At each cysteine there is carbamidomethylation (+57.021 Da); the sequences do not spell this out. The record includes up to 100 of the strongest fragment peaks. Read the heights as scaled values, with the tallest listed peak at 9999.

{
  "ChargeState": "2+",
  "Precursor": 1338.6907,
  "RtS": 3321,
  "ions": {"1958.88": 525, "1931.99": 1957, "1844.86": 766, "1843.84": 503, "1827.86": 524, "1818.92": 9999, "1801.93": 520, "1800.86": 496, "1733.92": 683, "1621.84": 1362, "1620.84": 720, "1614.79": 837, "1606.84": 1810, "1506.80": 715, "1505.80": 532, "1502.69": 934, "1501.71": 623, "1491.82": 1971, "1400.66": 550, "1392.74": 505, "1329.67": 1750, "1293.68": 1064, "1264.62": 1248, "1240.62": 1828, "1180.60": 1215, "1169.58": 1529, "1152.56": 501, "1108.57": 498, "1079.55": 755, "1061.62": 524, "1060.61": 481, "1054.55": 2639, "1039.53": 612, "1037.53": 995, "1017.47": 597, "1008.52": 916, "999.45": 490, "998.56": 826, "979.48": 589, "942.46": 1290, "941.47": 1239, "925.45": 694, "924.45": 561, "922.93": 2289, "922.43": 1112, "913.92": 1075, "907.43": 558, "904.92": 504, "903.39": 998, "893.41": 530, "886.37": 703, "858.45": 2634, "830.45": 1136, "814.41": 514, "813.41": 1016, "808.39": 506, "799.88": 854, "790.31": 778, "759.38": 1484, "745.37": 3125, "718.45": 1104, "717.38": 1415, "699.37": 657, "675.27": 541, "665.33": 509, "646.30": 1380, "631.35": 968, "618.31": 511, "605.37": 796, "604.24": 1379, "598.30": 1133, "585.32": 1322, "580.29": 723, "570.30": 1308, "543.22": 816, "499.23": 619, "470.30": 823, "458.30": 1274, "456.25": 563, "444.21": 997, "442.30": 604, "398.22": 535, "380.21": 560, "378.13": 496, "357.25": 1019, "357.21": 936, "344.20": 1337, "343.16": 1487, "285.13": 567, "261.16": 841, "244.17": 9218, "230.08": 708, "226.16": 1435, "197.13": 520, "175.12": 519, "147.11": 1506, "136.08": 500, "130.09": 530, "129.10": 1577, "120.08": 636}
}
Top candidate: VPYTHFLPDDVVLTAFTEIQTNR
Confidence: 0.99
Elemental formula: C123H186N30O37
Calculated mass: 2675.3595 Da
Precursor mass error: +2.7 ppm
Backbone bonds with an ion: 14 of 22
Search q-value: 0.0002
Neutral mass: 2675.367 Da
Order not shown by the fragments: V1-P2, Y3-T4, P8-D9, F16-E18, I19-N22
Ions assigned: immonium F = 120.08 | immonium Y = 136.08 | y1 = 175.12 | b2 = 197.13 | HFL internal = 398.22 | PYTH internal = 499.23 | a5 = 570.30 | b5-H2O = 580.29 | b5 = 598.30 | y5 = 631.35 | PYTHF internal = 646.30 | a6 = 717.38 | b6 = 745.37 | PYTHFL internal = 759.38 | a7 = 830.45 | b7 = 858.45 | y8 = 1008.52 | y9 = 1079.55 | y19^2 = 1108.57 | y10 = 1180.60 | y21^2 = 1240.62 | y11 = 1293.68 | p-H2O^2 = 1329.67 | y12 = 1392.74 | y13 = 1491.82 | y14 = 1606.84 | y16 = 1818.92 | y17 = 1931.99
Likely co-fragmented peptide: KLDLDNNQLDACTINDILFTIPK (2+), giving y1 = 147.11 | y2 = 244.17 | b3 = 357.21 | y3 = 357.25 | y4 = 458.30 | b4 = 470.30 | b5 = 585.32 | y5 = 605.37 | b6 = 699.37 | y6 = 718.45 | b7 = 813.41 | b8 = 941.47 | b9 = 1054.55 | b10 = 1169.58 | b12 = 1400.66 | y13 = 1505.80 | y14 = 1620.84 | y15 = 1733.92 | b16 = 1843.84

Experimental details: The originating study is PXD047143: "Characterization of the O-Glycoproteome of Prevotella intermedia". The sample material stems from Prevotella intermedia ATCC 25611 = DSM 20706. Conditions of this sample: strain: ATCC 25611. The proteins were cleaved with trypsin. The data come from Orbitrap Fusion Lumos.